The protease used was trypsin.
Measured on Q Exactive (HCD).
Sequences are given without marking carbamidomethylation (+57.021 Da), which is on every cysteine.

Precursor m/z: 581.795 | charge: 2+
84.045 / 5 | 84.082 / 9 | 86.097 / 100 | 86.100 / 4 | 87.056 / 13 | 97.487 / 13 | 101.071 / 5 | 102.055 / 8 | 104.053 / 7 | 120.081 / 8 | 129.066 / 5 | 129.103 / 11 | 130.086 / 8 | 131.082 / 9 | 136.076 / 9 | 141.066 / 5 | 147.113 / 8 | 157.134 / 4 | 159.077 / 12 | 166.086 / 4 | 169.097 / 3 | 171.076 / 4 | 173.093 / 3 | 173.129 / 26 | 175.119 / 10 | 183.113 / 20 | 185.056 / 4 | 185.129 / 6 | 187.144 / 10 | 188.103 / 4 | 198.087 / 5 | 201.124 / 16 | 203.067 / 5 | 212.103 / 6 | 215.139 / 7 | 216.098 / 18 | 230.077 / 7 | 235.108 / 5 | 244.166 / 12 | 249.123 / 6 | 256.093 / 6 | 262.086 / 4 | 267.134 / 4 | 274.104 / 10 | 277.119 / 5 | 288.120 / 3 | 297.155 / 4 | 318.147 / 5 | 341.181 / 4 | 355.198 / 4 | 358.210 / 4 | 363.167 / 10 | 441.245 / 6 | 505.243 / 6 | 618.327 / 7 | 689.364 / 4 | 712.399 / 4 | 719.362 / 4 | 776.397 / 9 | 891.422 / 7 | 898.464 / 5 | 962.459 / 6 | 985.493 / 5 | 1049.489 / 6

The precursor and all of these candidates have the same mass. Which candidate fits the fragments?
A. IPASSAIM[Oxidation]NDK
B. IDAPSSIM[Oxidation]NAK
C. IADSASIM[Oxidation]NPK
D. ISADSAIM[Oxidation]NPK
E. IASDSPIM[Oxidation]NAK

D, that is, ISADSAIM[Oxidation]NPK.

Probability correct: 99%
Identified fragments: 84.082 is immonium K-NH3; 86.097 is immonium L/I; 87.056 is immonium N; 104.053 is immonium M; 129.103 is y1-H2O; 130.086 is y1-NH3; 131.082 is internal-SA-CO; 141.066 is internal-SA-H2O; 147.113 is y1; 157.134 is internal-AI-CO; 159.077 is internal-SA; 173.129 is a2; 183.113 is b2-H2O; 185.056 is internal-DS-H2O; 185.129 is internal-AI; 201.124 is b2; 203.067 is internal-DS; 212.103 is internal-NP; 244.166 is y2; 256.093 is internal-SAD-H2O; 262.086 is internal-M[Oxidation]N; 274.104 is internal-SAD; 341.181 is y3-NH3; 358.210 is y3; 441.245 is y4-CH4SO; 505.243 is y4; 618.327 is y5; 689.364 is y6; 712.399 is y7-CH4SO; 776.397 is y7; 891.422 is y8; 898.464 is y9-CH4SO; 962.459 is y9; 985.493 is y10-CH4SO; 1049.489 is y10